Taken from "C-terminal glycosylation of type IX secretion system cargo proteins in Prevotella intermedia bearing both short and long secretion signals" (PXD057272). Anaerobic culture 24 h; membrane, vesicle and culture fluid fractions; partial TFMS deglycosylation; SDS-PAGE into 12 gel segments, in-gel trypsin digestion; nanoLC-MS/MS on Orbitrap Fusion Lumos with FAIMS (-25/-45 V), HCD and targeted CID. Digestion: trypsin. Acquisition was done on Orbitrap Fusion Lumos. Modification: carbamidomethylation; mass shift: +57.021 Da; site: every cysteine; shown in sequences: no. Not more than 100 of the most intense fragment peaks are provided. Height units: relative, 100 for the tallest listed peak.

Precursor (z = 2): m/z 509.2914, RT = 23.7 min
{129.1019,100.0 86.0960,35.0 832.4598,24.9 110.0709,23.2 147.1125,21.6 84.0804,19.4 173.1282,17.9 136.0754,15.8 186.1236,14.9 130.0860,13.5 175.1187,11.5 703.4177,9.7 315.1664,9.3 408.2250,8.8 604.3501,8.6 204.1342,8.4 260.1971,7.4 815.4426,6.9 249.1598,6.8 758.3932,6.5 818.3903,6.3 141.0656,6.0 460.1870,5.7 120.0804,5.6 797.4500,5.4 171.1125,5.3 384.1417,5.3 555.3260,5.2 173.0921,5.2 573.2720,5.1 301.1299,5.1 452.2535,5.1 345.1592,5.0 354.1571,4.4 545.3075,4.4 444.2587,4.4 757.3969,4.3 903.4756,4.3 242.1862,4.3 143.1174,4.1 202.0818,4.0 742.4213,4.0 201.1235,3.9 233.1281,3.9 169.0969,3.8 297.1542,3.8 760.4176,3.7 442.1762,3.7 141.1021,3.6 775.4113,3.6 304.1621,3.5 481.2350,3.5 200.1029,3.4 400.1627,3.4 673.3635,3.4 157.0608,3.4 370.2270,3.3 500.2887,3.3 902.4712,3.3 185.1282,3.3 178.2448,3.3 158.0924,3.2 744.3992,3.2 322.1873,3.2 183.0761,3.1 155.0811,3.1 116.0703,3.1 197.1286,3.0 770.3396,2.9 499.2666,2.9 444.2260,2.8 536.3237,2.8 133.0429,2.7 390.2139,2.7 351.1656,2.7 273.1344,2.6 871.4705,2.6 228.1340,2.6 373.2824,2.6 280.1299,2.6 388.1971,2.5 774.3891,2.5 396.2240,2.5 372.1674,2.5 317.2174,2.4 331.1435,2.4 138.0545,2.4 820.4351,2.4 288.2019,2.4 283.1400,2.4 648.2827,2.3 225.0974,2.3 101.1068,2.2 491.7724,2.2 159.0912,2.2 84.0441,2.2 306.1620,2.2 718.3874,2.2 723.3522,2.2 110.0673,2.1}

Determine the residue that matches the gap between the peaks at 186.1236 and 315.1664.
The interval measures 129.0428 and matches glutamate (E), residue mass 129.0426.

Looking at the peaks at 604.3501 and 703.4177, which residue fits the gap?
With a residue mass of 99.0684, valine (V) matches the gap of 99.0676.

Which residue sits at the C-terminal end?
The residue is lysine (K).

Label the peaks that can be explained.
mz,ion
84.0441,imm E-H2O
84.0804,imm K-NH3
86.0960,imm L/I
101.1068,imm K
129.1019,y1-H2O
130.0860,y1-NH3
133.0429,imm C(cam)
147.1125,y1
169.0969,b2-NH3
186.1236,b2
242.1862,y2-H2O
260.1971,y2
297.1542,b3-H2O
315.1664,b3
331.1435,internal VCA
345.1592,internal CAI
373.2824,y3
396.2240,b4-H2O
408.2250,y7-NH3 2+
444.2260,internal VCAI
460.1870,internal EVCA
500.2887,precursor-H2O 2+
604.3501,y5
703.4177,y6
758.3932,b7
832.4598,y7
871.4705,b8

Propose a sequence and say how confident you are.
GKEVCAIIK, probability 99%
Likely also present: LGTAQEQLR (2+), giving b2 171.1125, y1 175.1187, y2 288.2019, y4 545.3075, y5 673.3635, y6 744.3992, y8 902.4712